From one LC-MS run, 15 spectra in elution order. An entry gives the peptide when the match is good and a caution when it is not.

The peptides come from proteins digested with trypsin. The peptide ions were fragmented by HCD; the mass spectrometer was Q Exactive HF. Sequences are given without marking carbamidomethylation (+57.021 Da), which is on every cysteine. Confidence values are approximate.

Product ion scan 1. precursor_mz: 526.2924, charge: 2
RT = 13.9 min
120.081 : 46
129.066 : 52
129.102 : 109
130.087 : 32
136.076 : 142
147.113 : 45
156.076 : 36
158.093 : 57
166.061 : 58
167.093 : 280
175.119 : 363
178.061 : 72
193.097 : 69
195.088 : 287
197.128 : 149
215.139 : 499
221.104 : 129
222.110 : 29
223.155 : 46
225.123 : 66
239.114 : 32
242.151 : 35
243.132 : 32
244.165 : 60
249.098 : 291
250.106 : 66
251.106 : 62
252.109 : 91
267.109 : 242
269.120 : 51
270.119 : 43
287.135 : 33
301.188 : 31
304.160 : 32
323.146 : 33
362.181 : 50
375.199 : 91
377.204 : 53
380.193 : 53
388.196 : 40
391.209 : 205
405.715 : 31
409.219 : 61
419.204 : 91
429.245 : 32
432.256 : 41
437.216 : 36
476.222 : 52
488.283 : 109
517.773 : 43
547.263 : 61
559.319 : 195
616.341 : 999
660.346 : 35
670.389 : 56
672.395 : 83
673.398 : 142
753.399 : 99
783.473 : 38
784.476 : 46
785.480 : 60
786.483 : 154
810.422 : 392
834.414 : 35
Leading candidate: EHILQAGGPK isolated at M+2 80% / something else 20%
Precursor neutral mass: 1050.570 Da (M+2 peak)
Fragment annotation: 129.102 [y1-H2O], 130.087 [y1-NH3], 147.113 [y1], 239.114 [a2], 244.165 [y2], 249.098 [b2-H2O], 267.109 [b2], 301.188 [y3], 362.181 [b3-H2O], 375.199 [b7²⁺], 380.193 [b3], 429.245 [y5], 670.389 [y7], 783.473 [y8], 784.476 [y8 iso1], 785.480 [y8 iso2]

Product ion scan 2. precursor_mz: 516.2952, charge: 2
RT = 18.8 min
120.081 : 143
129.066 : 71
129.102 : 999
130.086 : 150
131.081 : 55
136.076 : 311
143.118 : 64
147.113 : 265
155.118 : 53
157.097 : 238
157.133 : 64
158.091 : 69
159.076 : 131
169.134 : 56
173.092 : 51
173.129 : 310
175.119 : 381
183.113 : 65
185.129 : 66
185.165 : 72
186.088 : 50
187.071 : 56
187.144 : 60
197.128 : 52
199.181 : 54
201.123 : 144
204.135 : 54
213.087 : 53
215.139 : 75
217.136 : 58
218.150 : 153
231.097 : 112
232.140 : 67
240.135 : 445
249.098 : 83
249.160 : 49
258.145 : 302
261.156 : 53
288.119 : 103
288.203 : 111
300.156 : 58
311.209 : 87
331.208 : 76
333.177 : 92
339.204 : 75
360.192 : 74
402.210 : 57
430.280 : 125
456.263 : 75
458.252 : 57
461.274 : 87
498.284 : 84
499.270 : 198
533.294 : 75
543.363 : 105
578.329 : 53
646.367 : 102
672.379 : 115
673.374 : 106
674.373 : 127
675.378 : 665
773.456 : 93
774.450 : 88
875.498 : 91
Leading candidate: GVTVPNSGGLK isolated at M+3 99%
Modified residues: none | Molecular formula: C44H77N13O15 | Precursor neutral mass: 1030.576 Da (M+3 peak)
Fragment annotation: 129.102 [a2], 130.086 [y1-NH3], 147.113 [y1], 157.097 [b2], 240.135 [b3-H2O], 258.145 [b3], 339.204 [b4-H2O], 461.274 [y5], 672.379 [y7]

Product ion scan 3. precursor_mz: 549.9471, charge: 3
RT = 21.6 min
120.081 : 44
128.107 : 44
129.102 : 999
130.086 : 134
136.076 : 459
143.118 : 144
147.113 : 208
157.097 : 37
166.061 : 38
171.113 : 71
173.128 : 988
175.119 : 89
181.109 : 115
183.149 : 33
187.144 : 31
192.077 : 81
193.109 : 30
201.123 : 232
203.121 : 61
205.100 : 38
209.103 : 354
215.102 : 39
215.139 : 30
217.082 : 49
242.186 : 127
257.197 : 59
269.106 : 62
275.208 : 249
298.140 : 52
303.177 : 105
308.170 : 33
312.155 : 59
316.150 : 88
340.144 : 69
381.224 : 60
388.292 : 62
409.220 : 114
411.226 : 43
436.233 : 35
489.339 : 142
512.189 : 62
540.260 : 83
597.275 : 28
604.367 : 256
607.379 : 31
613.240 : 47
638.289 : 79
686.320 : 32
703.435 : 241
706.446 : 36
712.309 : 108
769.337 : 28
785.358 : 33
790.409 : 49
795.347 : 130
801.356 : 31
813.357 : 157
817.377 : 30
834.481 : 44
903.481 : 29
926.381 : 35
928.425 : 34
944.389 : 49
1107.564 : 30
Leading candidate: TVAHMGDTMVDTLKK isolated at M+1 99%
Modified residues: none | Molecular formula: C69H119N19O23S2 | Precursor neutral mass: 1646.819 Da (M+1 peak)
Fragment annotation: 129.102 [y1-H2O], 130.086 [y1-NH3], 143.118 [int. VA-CO], 147.113 [y1], 171.113 [int. VA], 173.128 [a2], 181.109 [int. AH-CO], 187.144 [int. TL-CO], 201.123 [b2], 209.103 [int. AH], 215.102 [int. VD], 215.139 [int. TL], 217.082 [int. DT], 242.186 [int. LK], 257.197 [y2-H2O], 269.106 [int. HM], 275.208 [y2], 298.140 [int. VDT-H2O], 308.170 [int. VAH], 316.150 [int. VDT], 340.144 [int. AHM], 381.224 [a4], 388.292 [y3], 409.220 [b4], 489.339 [y4], 540.260 [b5], 597.275 [b6], 604.367 [y5], 703.435 [y6], 712.309 [b7], 785.358 [a8], 795.347 [b8-H2O], 813.357 [b8], 834.481 [y7], 926.381 [b9-H2O], 944.389 [b9], 1107.564 [y10]

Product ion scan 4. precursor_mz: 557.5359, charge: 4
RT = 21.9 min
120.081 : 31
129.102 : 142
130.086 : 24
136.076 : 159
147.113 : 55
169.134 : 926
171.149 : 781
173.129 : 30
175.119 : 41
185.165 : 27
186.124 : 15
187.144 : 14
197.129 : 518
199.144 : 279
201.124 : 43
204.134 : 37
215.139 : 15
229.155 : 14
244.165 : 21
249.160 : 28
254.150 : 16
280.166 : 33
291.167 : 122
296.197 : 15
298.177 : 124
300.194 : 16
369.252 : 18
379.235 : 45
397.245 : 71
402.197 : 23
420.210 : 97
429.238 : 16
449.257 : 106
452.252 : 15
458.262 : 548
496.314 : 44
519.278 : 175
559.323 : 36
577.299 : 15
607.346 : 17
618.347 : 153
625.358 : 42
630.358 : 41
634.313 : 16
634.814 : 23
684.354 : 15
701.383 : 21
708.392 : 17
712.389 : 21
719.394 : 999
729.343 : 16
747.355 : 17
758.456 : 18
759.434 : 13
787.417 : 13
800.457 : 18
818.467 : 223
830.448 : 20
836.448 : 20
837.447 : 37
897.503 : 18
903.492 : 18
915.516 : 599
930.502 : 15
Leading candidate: ASKEETTIVDGYGDKAEIAAR isolated at M+3 85% / something else 15%
Modified residues: none | Molecular formula: C94H154N26O36 | Precursor neutral mass: 2226.114 Da (M+3 peak)
Fragment annotation: 136.076 [imm. Y], 175.119 [y1], 280.166 [y5²⁺], 559.323 [y5], 630.358 [y6], 729.343 [b7-H2O], 747.355 [b7], 758.456 [y7], 930.502 [y9]

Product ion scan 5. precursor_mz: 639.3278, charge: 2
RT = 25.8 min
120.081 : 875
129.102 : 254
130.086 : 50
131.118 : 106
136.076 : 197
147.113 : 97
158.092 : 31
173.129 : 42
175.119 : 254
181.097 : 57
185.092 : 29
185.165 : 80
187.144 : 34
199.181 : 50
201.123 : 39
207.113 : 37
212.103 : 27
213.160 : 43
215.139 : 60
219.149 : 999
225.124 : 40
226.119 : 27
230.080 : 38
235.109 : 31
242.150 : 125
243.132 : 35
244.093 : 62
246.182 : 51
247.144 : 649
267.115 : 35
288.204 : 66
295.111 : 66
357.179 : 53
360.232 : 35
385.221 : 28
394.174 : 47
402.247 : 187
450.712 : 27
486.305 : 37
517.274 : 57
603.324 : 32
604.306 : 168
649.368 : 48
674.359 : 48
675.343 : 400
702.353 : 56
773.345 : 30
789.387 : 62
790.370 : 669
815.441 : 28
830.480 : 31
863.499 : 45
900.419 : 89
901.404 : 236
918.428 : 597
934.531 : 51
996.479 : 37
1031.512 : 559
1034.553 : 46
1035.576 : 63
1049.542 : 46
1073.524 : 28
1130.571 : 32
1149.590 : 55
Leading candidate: FVIQDASN(deam)NIR 99%
Modified residues: deamidation on N8 | Molecular formula: C55H88N16O19 | Precursor neutral mass: 1276.641 Da
Fragment annotation: 120.081 [imm. F], 158.092 [y1-NH3], 175.119 [y1], 185.165 [int. VI-CO], 213.160 [int. VI], 219.149 [a2], 242.150 [int. IQ], 244.093 [int. QD], 247.144 [b2], 288.204 [y2], 357.179 [int. IQD], 360.232 [b3], 385.221 [y3-NH3], 402.247 [y3], 450.712 [y8-H2O²⁺], 517.274 [y4], 604.306 [y5], 675.343 [y6], 773.345 [y7-NH3], 790.370 [y7], 900.419 [y8-H2O], 901.404 [y8-NH3], 918.428 [y8], 1031.512 [y9]

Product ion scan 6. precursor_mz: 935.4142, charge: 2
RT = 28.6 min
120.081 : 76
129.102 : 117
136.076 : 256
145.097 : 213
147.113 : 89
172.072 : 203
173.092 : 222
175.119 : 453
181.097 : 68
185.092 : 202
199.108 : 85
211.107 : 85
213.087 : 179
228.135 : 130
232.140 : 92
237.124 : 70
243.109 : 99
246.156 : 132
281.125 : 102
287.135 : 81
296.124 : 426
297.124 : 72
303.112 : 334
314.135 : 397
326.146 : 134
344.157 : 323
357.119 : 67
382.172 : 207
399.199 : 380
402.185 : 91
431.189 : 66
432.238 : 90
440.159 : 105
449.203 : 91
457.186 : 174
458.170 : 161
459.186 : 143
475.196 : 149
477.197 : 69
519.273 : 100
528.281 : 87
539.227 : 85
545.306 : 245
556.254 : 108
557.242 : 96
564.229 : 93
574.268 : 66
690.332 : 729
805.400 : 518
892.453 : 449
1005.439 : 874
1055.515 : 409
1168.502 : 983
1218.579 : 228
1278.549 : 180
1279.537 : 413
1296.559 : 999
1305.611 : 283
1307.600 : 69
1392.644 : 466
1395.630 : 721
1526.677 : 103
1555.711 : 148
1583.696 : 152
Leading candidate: DPTYSSYYSPYPSVSR isolated at M+1 90%
Modified residues: none | Molecular formula: C85H117N19O29 | Precursor neutral mass: 1868.814 Da (M+1 peak)
Fragment annotation: 136.076 [imm. Y], 175.119 [y1], 185.092 [a2], 213.087 [b2], 296.124 [b3-H2O], 314.135 [b3], 449.203 [a4], 459.186 [b4-H2O], 477.197 [b4], 528.281 [y5-NH3], 545.306 [y5], 564.229 [b5], 892.453 [y8], 1055.515 [y9], 1218.579 [y10], 1305.611 [y11], 1392.644 [y12], 1555.711 [y13]

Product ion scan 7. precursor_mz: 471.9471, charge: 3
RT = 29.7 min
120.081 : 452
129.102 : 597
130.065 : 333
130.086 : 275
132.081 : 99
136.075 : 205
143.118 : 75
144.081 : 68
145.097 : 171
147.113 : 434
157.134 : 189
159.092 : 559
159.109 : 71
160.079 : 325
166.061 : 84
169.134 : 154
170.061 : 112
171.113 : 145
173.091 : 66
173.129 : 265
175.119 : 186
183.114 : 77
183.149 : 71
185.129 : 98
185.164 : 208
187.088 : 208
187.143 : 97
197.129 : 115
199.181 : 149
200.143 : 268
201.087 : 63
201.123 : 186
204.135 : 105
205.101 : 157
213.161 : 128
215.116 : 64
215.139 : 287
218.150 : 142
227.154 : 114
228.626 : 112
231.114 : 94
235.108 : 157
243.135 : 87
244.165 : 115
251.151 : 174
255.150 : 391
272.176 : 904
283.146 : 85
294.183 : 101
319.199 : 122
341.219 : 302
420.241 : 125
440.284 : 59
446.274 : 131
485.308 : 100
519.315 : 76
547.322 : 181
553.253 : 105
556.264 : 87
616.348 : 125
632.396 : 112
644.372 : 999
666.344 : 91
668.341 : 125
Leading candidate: IHGMNIIIVTTAK isolated at M+3 90%
Modified residues: none | Molecular formula: C63H111N17O17S | Precursor neutral mass: 1412.819 Da (M+3 peak)
Fragment annotation: 129.102 [y1-H2O], 130.086 [y1-NH3], 147.113 [y1], 201.123 [y2-NH3], 218.150 [y2], 251.151 [b2], 319.199 [y3], 420.241 [y4], 519.315 [y5], 553.253 [b5], 632.396 [y6], 666.344 [b6]

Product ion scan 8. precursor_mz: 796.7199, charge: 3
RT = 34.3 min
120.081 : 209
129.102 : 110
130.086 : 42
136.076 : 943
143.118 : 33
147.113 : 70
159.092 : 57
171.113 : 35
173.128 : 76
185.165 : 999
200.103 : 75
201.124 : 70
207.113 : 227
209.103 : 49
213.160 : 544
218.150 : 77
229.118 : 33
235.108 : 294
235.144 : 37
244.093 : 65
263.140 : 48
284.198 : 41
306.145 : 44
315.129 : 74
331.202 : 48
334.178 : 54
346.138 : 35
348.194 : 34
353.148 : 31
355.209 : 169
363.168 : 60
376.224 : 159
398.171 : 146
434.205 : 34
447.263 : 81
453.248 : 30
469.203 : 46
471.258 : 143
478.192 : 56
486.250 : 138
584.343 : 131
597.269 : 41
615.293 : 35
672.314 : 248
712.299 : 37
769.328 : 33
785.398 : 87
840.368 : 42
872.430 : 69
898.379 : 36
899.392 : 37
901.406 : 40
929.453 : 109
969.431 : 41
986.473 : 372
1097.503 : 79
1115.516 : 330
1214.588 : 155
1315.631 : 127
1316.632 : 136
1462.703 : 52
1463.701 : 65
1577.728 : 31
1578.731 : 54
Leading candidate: LVYAYAQDFTVEGGSLGEMHAK isolated at M+2 99%
Modified residues: none | Molecular formula: C107H160N26O34S | Precursor neutral mass: 2387.138 Da (M+2 peak)
Fragment annotation: 120.081 [imm. F], 129.102 [y1-H2O], 130.086 [y1-NH3], 136.076 [imm. Y], 143.118 [int. LG-CO], 147.113 [y1], 171.113 [int. LG], 185.165 [a2], 200.103 [int. AQ], 201.124 [y2-NH3], 207.113 [int. YA-CO], 209.103 [int. HA], 213.160 [b2], 218.150 [y2], 229.118 [int. VE], 235.108 [int. YA], 235.144 [int. VY-CO], 244.093 [int. QD], 263.140 [int. VY], 306.145 [int. AYA], 315.129 [int. AQD], 334.178 [int. VYA], 348.194 [int. FTV], 355.209 [y3], 363.168 [int. YAQ], 376.224 [b3], 398.171 [int. YAY], 434.205 [int. AYAQ], 447.263 [b4], 478.192 [int. YAQD], 486.250 [y4], 615.293 [y5], 672.314 [y6], 785.398 [y7], 872.430 [y8], 929.453 [y9], 986.473 [y10], 1097.503 [y11-H2O], 1115.516 [y11], 1214.588 [y12], 1315.631 [y13], 1316.632 [y13 iso1], 1462.703 [y14], 1463.701 [y14 iso1], 1577.728 [y15], 1578.731 [y15 iso1]

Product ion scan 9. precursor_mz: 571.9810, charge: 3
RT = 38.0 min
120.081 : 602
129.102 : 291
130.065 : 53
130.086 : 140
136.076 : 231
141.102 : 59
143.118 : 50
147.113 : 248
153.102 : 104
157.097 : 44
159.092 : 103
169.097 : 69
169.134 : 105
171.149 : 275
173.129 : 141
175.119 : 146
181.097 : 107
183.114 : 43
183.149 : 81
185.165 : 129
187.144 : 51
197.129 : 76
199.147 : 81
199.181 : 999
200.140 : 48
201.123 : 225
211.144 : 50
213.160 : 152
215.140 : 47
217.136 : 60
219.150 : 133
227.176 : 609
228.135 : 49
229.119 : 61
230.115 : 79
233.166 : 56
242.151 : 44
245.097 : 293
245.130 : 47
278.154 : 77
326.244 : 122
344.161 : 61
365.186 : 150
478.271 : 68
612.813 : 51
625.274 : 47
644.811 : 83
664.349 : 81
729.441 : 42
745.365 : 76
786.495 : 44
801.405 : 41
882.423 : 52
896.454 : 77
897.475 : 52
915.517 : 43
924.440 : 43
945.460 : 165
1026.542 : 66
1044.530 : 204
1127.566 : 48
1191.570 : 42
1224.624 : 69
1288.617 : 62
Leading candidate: LLVVPM(ox)VGSHWLSMK isolated at M+1 99%
Modified residues: oxidation on M6 | Molecular formula: C79H129N19O19S2 | Precursor neutral mass: 1712.921 Da (M+1 peak)
Fragment annotation: 129.102 [y1-H2O], 130.086 [y1-NH3], 147.113 [y1], 159.092 [imm. W], 199.181 [a2], 227.176 [b2], 278.154 [y2], 326.244 [b3], 344.161 [int. VPM(ox)], 365.186 [y3], 478.271 [y4], 612.813 [y11-CH4SO²⁺], 625.274 [int. PM(ox)VGSH], 644.811 [y11²⁺], 664.349 [y5], 801.405 [y6], 945.460 [y8], 1044.530 [y9], 1127.566 [y10-CH4SO], 1191.570 [y10], 1224.624 [y11-CH4SO], 1288.617 [y11]

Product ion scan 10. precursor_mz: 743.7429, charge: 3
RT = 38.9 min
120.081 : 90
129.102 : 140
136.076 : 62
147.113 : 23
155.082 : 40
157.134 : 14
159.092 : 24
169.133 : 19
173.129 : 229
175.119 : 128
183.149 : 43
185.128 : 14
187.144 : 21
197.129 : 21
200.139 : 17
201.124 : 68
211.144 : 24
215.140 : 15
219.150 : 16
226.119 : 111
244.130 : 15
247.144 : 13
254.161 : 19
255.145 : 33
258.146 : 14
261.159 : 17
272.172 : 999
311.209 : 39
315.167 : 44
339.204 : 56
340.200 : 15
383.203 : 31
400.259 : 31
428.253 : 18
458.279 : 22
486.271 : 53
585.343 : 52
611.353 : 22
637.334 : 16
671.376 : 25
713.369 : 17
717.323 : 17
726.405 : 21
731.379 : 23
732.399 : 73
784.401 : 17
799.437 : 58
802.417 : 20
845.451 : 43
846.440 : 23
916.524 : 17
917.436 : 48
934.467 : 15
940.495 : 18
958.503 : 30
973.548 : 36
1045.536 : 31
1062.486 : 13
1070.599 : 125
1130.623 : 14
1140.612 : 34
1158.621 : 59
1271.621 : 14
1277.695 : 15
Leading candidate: SLGGIKDMDKLPGALFVVDPR isolated at M+1 99%
Modified residues: none | Molecular formula: C100H166N26O29S | Precursor neutral mass: 2228.207 Da (M+1 peak)
Fragment annotation: 120.081 [imm. F], 155.082 [int. PG], 157.134 [int. AL-CO], 173.129 [a2], 175.119 [y1], 183.149 [int. LP-CO], 185.128 [int. AL], 201.124 [b2], 211.144 [int. LP], 219.150 [int. FV-CO], 226.119 [int. PGA], 244.130 [int. KD], 247.144 [int. FV], 254.161 [y2-H2O], 255.145 [y2-NH3], 258.146 [b3], 261.159 [int. LF], 272.172 [y2], 315.167 [b4], 339.204 [int. LPGA], 400.259 [a5], 428.253 [b5], 486.271 [y4], 585.343 [y5], 671.376 [b7], 732.399 [y6], 784.401 [b8-H2O], 802.417 [b8], 916.524 [y8], 917.436 [b9], 973.548 [y9], 1045.536 [b10], 1070.599 [y10], 1130.623 [a11], 1140.612 [b11-H2O], 1158.621 [b11]

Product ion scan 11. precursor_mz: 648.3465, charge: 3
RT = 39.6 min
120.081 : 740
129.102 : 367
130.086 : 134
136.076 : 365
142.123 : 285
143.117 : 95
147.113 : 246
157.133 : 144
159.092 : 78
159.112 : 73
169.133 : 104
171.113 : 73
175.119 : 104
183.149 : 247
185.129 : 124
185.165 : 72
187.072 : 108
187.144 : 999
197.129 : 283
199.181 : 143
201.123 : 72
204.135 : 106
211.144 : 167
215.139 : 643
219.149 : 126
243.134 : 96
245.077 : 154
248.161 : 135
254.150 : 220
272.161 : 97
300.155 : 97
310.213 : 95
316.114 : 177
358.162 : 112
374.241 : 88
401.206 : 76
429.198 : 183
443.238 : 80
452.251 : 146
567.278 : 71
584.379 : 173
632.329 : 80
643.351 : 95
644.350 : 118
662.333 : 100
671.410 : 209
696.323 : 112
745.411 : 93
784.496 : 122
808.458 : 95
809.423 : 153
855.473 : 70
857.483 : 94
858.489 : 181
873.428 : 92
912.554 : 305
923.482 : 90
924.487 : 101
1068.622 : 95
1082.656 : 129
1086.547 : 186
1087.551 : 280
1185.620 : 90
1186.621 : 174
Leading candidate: ITLADELVYDKLDGFTK isolated at M+2 99%
Modified residues: none | Molecular formula: C89H141N19O29 | Precursor neutral mass: 1942.018 Da (M+2 peak)
Fragment annotation: 120.081 [imm. F], 129.102 [y1-H2O], 130.086 [y1-NH3], 136.076 [imm. Y], 147.113 [y1], 157.133 [int. LA-CO], 185.129 [int. LA], 187.072 [int. AD], 187.144 [a2], 197.129 [b2-H2O], 215.139 [b2], 243.134 [int. EL], 245.077 [int. DE], 248.161 [y2], 300.155 [int. LAD], 310.213 [b3-H2O], 316.114 [int. ADE], 358.162 [int. DEL], 401.206 [int. TLAD], 429.198 [int. LADE], 452.251 [y4], 567.278 [y5], 808.458 [y7], 923.482 [y8], 924.487 [y8 iso1], 1086.547 [y9], 1087.551 [y9 iso1], 1185.620 [y10], 1186.621 [y10 iso1]

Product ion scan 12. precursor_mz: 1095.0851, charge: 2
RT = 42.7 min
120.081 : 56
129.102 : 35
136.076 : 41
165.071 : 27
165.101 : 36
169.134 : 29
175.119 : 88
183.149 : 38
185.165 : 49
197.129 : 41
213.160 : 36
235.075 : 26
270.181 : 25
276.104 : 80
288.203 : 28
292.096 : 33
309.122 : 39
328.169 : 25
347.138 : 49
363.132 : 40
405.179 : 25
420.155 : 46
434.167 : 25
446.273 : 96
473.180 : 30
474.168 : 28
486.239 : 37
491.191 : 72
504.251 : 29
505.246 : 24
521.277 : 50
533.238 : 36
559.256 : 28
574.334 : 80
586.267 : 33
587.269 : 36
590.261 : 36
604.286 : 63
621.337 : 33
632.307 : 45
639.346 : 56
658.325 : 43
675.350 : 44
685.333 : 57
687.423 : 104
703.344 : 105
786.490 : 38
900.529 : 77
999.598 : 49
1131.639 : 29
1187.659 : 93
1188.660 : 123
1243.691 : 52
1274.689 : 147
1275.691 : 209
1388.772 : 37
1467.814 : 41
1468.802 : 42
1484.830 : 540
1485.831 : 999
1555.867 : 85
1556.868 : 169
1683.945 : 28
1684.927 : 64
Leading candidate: VLGSM(ox)QAPISGMVNVLQGTIR isolated at M+2 99%
Modified residues: oxidation on M5 | Molecular formula: C93H163N27O29S2 | Precursor neutral mass: 2188.156 Da (M+2 peak)
Fragment annotation: 175.119 [y1], 185.165 [a2], 213.160 [b2], 270.181 [b3], 276.104 [int. SGM], 288.203 [y2], 292.096 [int. GSM(ox)], 347.138 [int. M(ox)QA], 363.132 [int. SM(ox)Q], 405.179 [int. LGSM(ox)], 420.155 [int. GSM(ox)Q], 446.273 [y4], 486.239 [b5-H2O], 504.251 [b5], 574.334 [y5], 632.307 [b6], 639.346 [b7-CH4SO], 675.350 [a7], 685.333 [b7-H2O], 687.423 [y6], 703.344 [b7], 786.490 [y7], 900.529 [y8], 999.598 [y9], 1187.659 [y11], 1188.660 [y11 iso1], 1274.689 [y12], 1275.691 [y12 iso1], 1467.814 [y14-NH3], 1484.830 [y14], 1485.831 [y14 iso1], 1555.867 [y15], 1556.868 [y15 iso1], 1683.945 [y16]

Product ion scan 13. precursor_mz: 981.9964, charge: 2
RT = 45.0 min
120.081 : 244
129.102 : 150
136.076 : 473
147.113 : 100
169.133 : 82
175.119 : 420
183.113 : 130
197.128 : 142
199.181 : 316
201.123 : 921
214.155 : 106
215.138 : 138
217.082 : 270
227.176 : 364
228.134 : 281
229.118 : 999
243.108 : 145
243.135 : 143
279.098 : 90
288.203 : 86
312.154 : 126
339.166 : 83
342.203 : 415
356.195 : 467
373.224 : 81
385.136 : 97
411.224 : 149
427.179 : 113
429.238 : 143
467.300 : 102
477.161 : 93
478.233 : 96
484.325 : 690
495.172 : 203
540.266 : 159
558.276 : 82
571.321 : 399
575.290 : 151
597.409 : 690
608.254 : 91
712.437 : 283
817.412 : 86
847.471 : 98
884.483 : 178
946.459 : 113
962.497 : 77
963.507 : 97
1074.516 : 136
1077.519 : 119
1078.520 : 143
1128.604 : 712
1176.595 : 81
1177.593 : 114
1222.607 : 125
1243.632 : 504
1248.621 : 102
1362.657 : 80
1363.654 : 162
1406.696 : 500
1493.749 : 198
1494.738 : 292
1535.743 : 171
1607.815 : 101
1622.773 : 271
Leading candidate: ILELMDAVDDYIPTPTR isolated at M+1 99%
Modified residues: none | Molecular formula: C87H140N20O29S | Precursor neutral mass: 1961.978 Da (M+1 peak)
Fragment annotation: 136.076 [imm. Y], 175.119 [y1], 199.181 [a2], 227.176 [b2], 356.195 [y3-NH3], 373.224 [y3], 571.321 [y5], 847.471 [y7], 962.497 [y8], 963.507 [y8 iso1], 1077.519 [y9], 1078.520 [y9 iso1], 1176.595 [y10], 1177.593 [y10 iso1], 1362.657 [y12], 1363.654 [y12 iso1]

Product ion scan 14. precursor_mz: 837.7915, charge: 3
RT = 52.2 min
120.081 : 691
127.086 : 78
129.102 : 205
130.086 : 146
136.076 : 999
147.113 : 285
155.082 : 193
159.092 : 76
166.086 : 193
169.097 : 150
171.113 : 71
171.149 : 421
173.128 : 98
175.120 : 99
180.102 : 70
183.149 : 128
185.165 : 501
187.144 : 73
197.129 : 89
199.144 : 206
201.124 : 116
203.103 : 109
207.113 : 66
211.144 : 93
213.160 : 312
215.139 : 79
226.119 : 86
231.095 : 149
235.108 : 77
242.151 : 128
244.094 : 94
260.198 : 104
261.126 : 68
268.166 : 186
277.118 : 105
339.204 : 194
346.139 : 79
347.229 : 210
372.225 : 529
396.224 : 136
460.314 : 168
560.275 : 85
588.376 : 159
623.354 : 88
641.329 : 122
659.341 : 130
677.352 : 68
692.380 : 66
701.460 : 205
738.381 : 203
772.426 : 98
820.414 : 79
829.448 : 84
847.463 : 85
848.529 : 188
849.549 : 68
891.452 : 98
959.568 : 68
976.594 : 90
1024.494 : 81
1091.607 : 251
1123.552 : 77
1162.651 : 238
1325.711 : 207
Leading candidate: VLFDTTIGPLQYADQFLQLSIK isolated at M+1 99%
Modified residues: none | Molecular formula: C118H184N26O34 | Precursor neutral mass: 2510.353 Da (M+1 peak)
Fragment annotation: 120.081 [imm. F], 127.086 [int. GP-CO], 129.102 [y1-H2O], 130.086 [y1-NH3], 136.076 [imm. Y], 147.113 [y1], 155.082 [int. GP], 171.113 [int. IG], 173.128 [int. LS-CO], 183.149 [int. PL-CO], 185.165 [a2], 187.144 [int. TI-CO], 197.129 [int. TI-H2O], 201.124 [int. LS], 203.103 [int. TT], 207.113 [int. YA-CO], 211.144 [int. PL], 213.160 [b2], 215.139 [int. TI], 235.108 [int. YA], 242.151 [int. LQ], 244.094 [int. DQ], 260.198 [y2], 268.166 [int. IGP], 339.204 [int. PLQ], 347.229 [y3], 396.224 [int. GPLQ], 460.314 [y4], 588.376 [y5], 659.341 [b6-H2O], 677.352 [b6], 701.460 [y6], 772.426 [b7-H2O], 829.448 [b8-H2O], 847.463 [b8], 848.529 [y7], 959.568 [y8-NH3], 976.594 [y8], 1091.607 [y9], 1162.651 [y10], 1325.711 [y11]

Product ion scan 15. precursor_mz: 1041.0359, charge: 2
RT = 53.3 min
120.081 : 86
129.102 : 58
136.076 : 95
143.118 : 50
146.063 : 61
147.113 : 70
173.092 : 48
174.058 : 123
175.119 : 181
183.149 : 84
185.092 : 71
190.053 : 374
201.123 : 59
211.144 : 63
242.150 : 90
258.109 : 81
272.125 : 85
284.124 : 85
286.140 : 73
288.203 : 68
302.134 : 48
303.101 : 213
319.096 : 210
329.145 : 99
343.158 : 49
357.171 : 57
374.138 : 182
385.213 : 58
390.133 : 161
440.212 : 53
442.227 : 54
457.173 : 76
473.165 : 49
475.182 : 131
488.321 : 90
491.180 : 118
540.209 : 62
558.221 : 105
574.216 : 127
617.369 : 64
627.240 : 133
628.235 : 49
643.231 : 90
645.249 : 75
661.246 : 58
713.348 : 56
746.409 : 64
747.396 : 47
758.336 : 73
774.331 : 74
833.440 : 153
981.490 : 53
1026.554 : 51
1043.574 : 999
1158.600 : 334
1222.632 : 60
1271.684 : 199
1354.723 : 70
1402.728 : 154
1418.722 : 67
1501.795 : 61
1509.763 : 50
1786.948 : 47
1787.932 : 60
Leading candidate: IQDTLGMVLQYAEDVLSGK isolated at M+1 90%
Modified residues: none | Molecular formula: C91H150N22O31S | Precursor neutral mass: 2080.057 Da (M+1 peak)
Fragment annotation: 129.102 [y1-H2O], 136.076 [imm. Y], 147.113 [y1], 242.150 [b2], 440.212 [b4-H2O], 981.490 [y9], 1222.632 [y11], 1509.763 [y14]